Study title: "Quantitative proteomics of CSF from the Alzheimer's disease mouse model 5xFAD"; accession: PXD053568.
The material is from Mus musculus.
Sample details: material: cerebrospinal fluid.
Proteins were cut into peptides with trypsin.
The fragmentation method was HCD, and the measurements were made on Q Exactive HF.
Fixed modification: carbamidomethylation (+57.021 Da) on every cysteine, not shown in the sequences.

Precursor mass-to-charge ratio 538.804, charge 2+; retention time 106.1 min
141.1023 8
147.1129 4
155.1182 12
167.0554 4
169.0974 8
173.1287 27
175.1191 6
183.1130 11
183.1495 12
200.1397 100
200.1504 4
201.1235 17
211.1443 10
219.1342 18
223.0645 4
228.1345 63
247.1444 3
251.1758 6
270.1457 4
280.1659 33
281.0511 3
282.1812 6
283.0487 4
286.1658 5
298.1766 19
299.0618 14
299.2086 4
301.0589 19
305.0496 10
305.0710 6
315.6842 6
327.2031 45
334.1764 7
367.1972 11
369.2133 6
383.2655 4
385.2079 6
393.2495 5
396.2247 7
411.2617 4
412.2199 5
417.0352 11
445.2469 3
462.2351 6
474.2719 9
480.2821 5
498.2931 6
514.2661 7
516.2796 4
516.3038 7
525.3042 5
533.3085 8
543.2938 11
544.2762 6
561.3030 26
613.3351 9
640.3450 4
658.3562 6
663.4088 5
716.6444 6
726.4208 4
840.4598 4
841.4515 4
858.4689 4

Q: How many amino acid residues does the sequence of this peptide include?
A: The peptide has 10 residues.

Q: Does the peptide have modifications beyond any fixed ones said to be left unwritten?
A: No, none.

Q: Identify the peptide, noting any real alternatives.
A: NIVFSPLSIS
Confidence: 0.99

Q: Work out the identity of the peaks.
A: internal PL-CO = 183.1495 | a2 = 200.1397 | y2-H2O = 201.1235 | internal PL = 211.1443 | y2 = 219.1342 | b2 = 228.1345 | internal VF = 247.1444 | internal SPL-H2O = 280.1659 | internal SPL = 298.1766 | a3 = 299.2086 | b3 = 327.2031 | internal VFS = 334.1764 | internal SPLS = 385.2079 | internal PLSI = 411.2617 | internal FSPL = 445.2469 | b4 = 474.2719 | y5-H2O = 498.2931 | y5 = 516.3038 | a5 = 533.3085 | b5-H2O = 543.2938 | b5-NH3 = 544.2762 | b5 = 561.3030 | b6-H2O = 640.3450 | b6 = 658.3562 | b8-H2O = 840.4598 | b8-NH3 = 841.4515 | b8 = 858.4689

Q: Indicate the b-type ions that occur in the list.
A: b2, b3, b4, b5, b6 and b8.